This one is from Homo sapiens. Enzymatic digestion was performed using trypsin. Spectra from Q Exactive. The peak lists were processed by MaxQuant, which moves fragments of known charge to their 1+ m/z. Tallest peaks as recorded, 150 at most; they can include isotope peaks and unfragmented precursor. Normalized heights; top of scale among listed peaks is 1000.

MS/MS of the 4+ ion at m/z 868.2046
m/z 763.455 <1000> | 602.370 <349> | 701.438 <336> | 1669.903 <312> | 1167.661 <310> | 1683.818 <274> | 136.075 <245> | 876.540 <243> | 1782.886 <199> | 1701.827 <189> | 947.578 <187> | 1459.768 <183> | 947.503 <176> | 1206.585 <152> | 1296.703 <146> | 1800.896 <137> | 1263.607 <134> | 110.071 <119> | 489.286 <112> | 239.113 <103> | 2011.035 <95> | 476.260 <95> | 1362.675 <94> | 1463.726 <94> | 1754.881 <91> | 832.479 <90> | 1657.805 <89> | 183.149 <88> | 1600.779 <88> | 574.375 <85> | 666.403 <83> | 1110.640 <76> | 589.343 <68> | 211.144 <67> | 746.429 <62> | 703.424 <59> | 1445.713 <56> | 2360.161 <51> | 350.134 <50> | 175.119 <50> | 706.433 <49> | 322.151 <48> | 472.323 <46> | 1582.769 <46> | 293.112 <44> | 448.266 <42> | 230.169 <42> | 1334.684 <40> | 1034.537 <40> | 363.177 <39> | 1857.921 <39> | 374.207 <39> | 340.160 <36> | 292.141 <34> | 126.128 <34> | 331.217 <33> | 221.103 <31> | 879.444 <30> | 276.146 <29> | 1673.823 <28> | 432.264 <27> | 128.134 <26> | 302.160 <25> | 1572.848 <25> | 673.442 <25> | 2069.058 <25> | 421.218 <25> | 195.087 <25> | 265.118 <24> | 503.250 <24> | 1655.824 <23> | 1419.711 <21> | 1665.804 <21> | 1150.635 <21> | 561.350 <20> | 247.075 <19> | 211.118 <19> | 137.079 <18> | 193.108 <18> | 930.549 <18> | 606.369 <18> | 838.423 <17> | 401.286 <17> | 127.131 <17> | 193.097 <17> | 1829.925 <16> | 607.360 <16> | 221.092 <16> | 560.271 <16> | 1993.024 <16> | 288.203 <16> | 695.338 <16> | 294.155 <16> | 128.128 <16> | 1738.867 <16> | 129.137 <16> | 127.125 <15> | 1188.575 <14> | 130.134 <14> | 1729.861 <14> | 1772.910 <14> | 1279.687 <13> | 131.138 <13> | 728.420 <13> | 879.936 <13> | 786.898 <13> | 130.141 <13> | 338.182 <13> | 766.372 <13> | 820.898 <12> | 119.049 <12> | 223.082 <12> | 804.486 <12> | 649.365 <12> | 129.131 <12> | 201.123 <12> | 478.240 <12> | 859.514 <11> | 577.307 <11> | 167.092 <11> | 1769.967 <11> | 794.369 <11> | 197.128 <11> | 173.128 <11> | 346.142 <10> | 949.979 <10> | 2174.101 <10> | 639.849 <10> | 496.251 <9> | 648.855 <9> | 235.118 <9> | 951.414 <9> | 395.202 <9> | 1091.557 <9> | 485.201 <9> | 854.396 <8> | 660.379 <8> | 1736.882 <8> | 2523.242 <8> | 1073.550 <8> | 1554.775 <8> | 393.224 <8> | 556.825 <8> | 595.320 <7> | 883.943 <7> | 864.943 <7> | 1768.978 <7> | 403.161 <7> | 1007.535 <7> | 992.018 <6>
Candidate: [TMT6plex]-TTGIVMDSGDGVTHTVPIYEGYALPH[Carbamidomethyl]AILR
Estimated probability: 90%
Mods: a TMT 6/10/11-plex tag on the N-terminus and carbamidomethylation on H26
Elemental formula: C152[13C]4H246N39[15N]O47S
Calculated mass: 3468.7914 Da
Precursor mass error: -0.6 ppm
Explained intensity: 88%
Backbone bonds with an ion: 29 of 29
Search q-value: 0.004
Stretches of unproven order: none
Interpreted peaks:
y6	763.455
b4	602.370
b5	701.438
y14	1669.903
y10	1167.661
b15-H2O	1683.818
imm(Y)	136.075
y7	876.540
b16-H2O	1782.886
b15	1701.827
y8	947.578
y12	1459.768
b7	947.503
b10	1206.585
y11	1296.703
b16	1800.896
b11	1263.607
imm(H)	110.071
b3	489.286
int. TH	239.113
b18	2011.035
int. ALPH[Carbamidomethyl]	476.260
b12	1362.675
b13	1463.726
b6	832.479
int. PI-CO	183.149
b14	1600.779
a4	574.375
y5	666.403
y9	1110.640
int. PH[Carbamidomethyl]AIL	589.343
int. PI	211.144
y6-NH3	746.429
b13-H2O	1445.713
b21	2360.161
int. YEG	350.134
y1	175.119
int. THT-H2O	322.151
y4	472.323
b14-H2O	1582.769
int. YE	293.112
tag ion	230.169
a12	1334.684
b8	1034.537
int. PH[Carbamidomethyl]A	363.177
int. PIY	374.207
int. THT	340.160
int. PH[Carbamidomethyl]	292.141
reporter	126.128
b1	331.217
int. TH-H2O	221.103
a15	1673.823
b2	432.264
reporter	128.134
y13	1572.848
a5	673.442
int. YE-CO	265.118
int. PIYE	503.250
y10-NH3	1150.635
int. MD	247.075
int. TH-CO	211.118
imm(Y) isotope	137.079
y8-NH3	930.549
y3	401.286
reporter	127.131
int. GY-CO	193.097
int. GY	221.092
int. PIYEG	560.271
b18-H2O	1993.024
y2	288.203
reporter	128.128
reporter	129.137
reporter	127.125
b10-H2O	1188.575
reporter	130.134
a16	1772.910
y11-NH3	1279.687
reporter	131.138
reporter	130.141
int. VTH	338.182
a6	804.486
reporter	129.131
int. VT	201.123
y7-NH3	859.514
y15 isotope	1769.967
int. VP	197.128
int. VT-CO	173.128
int. VMD	346.142
b19	2174.101
y11-H2O 2+	639.849
y11 2+	648.855
int. GVTH	395.202
b9	1091.557
b22	2523.242
b9-H2O	1073.550
y15	1768.978